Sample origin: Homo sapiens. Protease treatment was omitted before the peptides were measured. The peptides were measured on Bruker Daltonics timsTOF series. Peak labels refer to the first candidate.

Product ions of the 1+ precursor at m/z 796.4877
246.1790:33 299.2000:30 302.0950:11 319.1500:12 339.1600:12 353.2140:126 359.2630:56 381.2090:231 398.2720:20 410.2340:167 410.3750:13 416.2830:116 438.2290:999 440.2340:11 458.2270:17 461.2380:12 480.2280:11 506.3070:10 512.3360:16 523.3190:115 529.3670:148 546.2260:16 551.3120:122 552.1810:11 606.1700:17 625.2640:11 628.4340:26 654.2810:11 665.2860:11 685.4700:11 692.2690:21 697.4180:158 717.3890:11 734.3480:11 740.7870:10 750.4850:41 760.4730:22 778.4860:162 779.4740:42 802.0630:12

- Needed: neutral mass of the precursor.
  A neutral mass of 795.480 Da follows from (m/z − 1.00728) × 1.

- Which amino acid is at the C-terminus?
  V, valine.

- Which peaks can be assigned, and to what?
  246.1790 -> y2, 359.2630 -> y3, 416.2830 -> y4, 529.3670 -> y5, 628.4340 -> y6, 381.2090 -> b4, 438.2290 -> b5, 551.3120 -> b6, 398.2720 -> y4-H2O, 512.3360 -> y5-NH3, 353.2140 -> a4, 410.2340 -> a5, 523.3190 -> a6, 778.4860 -> prec-H2O, 299.2000 -> int GIK

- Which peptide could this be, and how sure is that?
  {"(pyro)-QGVLGIKV": "99%"}

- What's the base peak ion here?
  The identity of the m/z 438.2290 peak is b5: the first 5 residues (QGVLG), charge 1+.

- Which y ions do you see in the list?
  y2, y3, y4, y5 and y6.

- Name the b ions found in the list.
  b4, b5 and b6.